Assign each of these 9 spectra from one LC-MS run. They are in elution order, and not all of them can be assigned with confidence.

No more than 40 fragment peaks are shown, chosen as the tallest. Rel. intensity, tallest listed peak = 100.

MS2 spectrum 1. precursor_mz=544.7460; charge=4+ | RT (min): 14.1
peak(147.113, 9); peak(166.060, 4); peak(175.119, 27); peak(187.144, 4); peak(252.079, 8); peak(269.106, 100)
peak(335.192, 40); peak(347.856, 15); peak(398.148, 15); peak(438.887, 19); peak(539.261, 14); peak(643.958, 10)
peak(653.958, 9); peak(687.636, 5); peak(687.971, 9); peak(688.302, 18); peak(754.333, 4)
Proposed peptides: unidentified

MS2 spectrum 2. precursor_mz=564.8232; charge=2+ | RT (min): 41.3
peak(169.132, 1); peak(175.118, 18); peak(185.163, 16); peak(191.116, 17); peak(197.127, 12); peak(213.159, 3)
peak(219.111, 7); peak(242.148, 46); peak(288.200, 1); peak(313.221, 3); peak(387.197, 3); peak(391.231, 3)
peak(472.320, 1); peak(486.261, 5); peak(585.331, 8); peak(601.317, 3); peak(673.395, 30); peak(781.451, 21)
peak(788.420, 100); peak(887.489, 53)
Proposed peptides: no reliable match

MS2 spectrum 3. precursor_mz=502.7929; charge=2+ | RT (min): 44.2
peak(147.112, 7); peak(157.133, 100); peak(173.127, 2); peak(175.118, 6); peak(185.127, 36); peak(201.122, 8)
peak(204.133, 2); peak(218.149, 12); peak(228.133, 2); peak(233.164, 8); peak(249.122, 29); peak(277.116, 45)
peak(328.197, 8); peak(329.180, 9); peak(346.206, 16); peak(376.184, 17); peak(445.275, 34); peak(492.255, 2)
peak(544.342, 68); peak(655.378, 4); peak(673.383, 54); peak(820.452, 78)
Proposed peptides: no peptide assigned

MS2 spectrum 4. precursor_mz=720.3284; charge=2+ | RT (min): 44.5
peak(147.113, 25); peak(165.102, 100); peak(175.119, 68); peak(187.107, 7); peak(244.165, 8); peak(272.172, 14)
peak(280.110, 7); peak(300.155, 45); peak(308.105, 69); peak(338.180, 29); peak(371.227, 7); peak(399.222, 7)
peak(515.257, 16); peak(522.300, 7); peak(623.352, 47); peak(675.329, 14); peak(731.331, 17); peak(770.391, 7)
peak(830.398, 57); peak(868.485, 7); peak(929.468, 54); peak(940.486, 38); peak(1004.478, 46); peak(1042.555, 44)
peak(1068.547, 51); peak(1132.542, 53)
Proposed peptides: {"FC(+57.02)QSFM(+15.99)TALYR": "strong, 95%"}
Elemental formula: C64H94N16O18S2
Explained intensity: 50%
Peak identities: 175.119 [y1 +R], 338.180 [y2 +Y], 522.300 [y4 +AL], 623.352 [y5 +T], 770.391 [y6 +M(+15.99)], 1004.478 [y8 +SF], 1132.542 [y9 +Q], 308.105 [b2 +FC(+57.02)], 940.486 [y8-CH4SO], 1068.547 [y9-CH4SO], 280.110 [a2]

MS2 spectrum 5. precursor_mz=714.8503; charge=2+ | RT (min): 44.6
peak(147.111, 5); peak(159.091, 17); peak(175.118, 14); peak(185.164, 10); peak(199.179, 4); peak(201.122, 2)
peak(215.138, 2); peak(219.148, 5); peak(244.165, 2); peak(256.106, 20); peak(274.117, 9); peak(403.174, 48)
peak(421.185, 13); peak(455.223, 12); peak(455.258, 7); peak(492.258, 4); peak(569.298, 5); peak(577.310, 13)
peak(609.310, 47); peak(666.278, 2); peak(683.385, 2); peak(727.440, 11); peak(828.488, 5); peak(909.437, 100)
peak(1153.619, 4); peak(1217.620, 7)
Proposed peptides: {"WSFVPQDNPNPK": "strong, 95%"}
Elemental formula: C66H93N17O19
Explained intensity: 65%
Peak identities: 147.111 [y1 +K], 244.165 [y2 +P], 455.258 [y4 +PN], 569.298 [y5 +N], 909.437 [y8 +PQD], 455.223 [y8^2], 274.117 [b2 +WS], 421.185 [b3 +F], 256.106 [b2-H2O], 403.174 [b3-H2O], 666.278 [internal PQDNPN], 159.091 [imm. W]

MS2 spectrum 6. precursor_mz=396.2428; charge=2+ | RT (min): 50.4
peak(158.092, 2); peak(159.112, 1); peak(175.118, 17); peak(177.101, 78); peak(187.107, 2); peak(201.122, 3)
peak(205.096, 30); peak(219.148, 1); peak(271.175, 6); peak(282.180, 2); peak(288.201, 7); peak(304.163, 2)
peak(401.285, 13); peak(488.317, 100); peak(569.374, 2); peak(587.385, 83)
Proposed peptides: {"GFVSLLR": "strong, 90%"}
Elemental formula: C37H62N10O9
Explained intensity: 99%
Peak identities: 175.118 [y1 +R], 288.201 [y2 +L], 401.285 [y3 +L], 488.317 [y4 +S], 587.385 [y5 +V], 205.096 [b2 +GF], 304.163 [b3 +V], 158.092 [y1-NH3], 271.175 [y2-NH3], 569.374 [y5-H2O], 177.101 [a2], 159.112 [internal VS-CO], 187.107 [internal VS], 201.122 [internal SL]

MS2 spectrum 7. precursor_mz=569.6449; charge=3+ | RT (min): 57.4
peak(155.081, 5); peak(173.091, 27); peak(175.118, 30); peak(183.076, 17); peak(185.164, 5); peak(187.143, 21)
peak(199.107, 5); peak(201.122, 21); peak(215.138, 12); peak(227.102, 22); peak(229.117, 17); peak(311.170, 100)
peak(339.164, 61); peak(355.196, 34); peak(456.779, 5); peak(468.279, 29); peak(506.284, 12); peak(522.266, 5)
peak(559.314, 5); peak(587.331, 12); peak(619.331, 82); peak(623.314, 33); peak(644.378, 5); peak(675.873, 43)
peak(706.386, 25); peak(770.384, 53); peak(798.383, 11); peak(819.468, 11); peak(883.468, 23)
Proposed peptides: {"EAGVLPEKLFTSM(+15.99)LR": "very strong, 99%"}
Elemental formula: C76H127N19O23S
Explained intensity: 72%
Peak identities: 175.118 [y1 +R], 522.266 [y4 +SM(+15.99)L], 623.314 [y5 +T], 770.384 [y6 +F], 883.468 [y7 +L], 506.284 [y8^2 +K], 619.331 [y10^2 +PE], 675.873 [y11^2 +L], 559.314 [y5-CH4SO], 706.386 [y6-CH4SO], 819.468 [y7-CH4SO], 587.331 [y10-CH4SO^2], 183.076 [b2-H2O], 339.164 [b4-H2O], 173.091 [a2], 199.107 [internal PE-CO], 227.102 [internal PE], 355.196 [internal PEK], 468.279 [internal LPEK]

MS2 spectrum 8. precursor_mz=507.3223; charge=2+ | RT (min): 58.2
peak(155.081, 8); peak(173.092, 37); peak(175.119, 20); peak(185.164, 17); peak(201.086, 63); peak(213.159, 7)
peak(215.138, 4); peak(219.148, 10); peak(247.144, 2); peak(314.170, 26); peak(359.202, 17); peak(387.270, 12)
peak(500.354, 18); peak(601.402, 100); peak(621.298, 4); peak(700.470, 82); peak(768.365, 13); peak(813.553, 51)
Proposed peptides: {"AEIVTLLVR": "very strong, 98%"}
Elemental formula: C46H84N12O13
Explained intensity: 89%
Peak identities: 175.119 [y1 +R], 387.270 [y3 +LV], 500.354 [y4 +L], 601.402 [y5 +T], 700.470 [y6 +V], 813.553 [y7 +I], 201.086 [b2 +AE], 314.170 [b3 +I], 173.092 [a2], 185.164 [internal IV-CO], 213.159 [internal IV], 215.138 [internal TL]

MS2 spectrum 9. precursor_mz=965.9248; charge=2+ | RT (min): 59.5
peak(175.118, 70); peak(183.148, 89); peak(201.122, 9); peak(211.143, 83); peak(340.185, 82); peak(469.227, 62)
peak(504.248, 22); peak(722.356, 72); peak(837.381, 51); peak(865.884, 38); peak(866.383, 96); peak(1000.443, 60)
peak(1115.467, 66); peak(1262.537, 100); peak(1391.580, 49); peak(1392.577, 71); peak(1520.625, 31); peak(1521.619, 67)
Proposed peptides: {"AEPLEEFDYDAFNSQR": "moderate, 65%", "AEPIEEFDYDAFNSQR": "very weak, 30%"}
Mass alone cannot separate the I and L versions.
Peak identities (first sequence): 175.118 [y1 +R], 504.248 [y4 +NSQ], 722.356 [y6 +AF], 837.381 [y7 +D], 1000.443 [y8 +Y], 1115.467 [y9 +D], 1262.537 [y10 +F], 1391.580 [y11 +E], 1520.625 [y12 +E], 865.884 [y14^2 +PL], 183.148 [internal PL-CO], 211.143 [internal PL], 340.185 [internal EPL], 469.227 [internal EPLE], 1392.577 [y11 iso1]

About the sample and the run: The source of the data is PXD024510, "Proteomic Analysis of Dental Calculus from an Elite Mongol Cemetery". Shotgun palaeoproteomics of ancient human dental calculus from Mongol-era elite individuals in permafrost burials was used to detect dietary proteins, especially milk proteins from yak, horse, cattle and sheep/goat. Calculus from 11 adult individuals was analysed, one run per individual, with no experimental groups. Sample details: organism: Homo sapiens; material: dental calculus (archaeological); extract: SP3 protein extraction, trypsin digest. Peptides were produced with trypsin as the protease.